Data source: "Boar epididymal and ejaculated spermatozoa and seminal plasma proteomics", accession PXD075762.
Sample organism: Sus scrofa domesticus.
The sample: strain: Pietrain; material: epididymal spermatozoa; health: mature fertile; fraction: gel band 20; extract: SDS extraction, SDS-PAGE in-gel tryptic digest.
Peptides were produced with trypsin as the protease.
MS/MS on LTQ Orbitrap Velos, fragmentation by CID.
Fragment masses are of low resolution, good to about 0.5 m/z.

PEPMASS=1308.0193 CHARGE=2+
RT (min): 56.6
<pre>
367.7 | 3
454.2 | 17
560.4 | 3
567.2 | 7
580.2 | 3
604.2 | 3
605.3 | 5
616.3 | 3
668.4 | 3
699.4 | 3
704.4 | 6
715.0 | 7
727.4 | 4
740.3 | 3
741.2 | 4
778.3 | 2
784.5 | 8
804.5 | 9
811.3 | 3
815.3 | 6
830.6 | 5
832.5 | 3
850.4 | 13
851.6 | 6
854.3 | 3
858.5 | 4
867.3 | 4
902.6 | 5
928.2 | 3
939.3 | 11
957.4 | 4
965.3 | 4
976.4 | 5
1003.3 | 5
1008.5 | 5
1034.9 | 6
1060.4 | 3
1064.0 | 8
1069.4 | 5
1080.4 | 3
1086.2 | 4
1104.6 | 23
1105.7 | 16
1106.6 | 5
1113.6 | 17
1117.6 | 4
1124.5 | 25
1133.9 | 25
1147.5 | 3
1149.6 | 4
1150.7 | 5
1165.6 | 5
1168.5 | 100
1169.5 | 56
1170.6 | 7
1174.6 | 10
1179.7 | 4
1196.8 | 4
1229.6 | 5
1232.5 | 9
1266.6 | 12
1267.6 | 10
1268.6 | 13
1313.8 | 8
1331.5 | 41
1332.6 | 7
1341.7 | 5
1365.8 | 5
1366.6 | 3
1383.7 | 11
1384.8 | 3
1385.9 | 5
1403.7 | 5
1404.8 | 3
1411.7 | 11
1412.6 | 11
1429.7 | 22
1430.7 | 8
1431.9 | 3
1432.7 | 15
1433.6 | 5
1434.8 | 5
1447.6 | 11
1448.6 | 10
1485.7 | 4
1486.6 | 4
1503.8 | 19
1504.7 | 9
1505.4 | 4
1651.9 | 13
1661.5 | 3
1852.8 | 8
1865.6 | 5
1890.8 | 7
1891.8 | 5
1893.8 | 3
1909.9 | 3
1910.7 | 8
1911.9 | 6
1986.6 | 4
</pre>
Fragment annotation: 454.2: y3, 567.2: y4, 668.4: y5, 957.4: y7, 1168.5: y9, 1331.5: y10, 1432.7: y11, 1503.8: y12, 1852.8: y15, 1909.9: y16, 1133.9: y19(2+), 850.4: b8, 965.3: b9, 1447.6: b13, 811.3: y6-NH3, 939.3: y7-H2O, 1485.7: y12-H2O, 1124.5: y19-H2O(2+), 832.5: b8-H2O, 1165.6: b11-H2O, 1266.6: b12-H2O, 1429.7: b13-H2O, 851.6: b8+i, 1169.5: y9+i, 1267.6: b12-H2O+i, 1332.6: y10+i, 1430.7: b13-H2O+i, 1433.6: y11+i, 1448.6: b13+i, 1504.7: y12+i
Top hit: DFSPVC(+57.02)GSDM(+15.99)ATYPNEC(+57.02)TLC(+57.02)M(+15.99)K (very high, 99%)
Error: +3.3 ppm
Matched intensity: 54%
Bonds covered: 13 of 21
Order taken from the database: D1-S3, P4-C6, P14-N15, E16-C17, C20-K22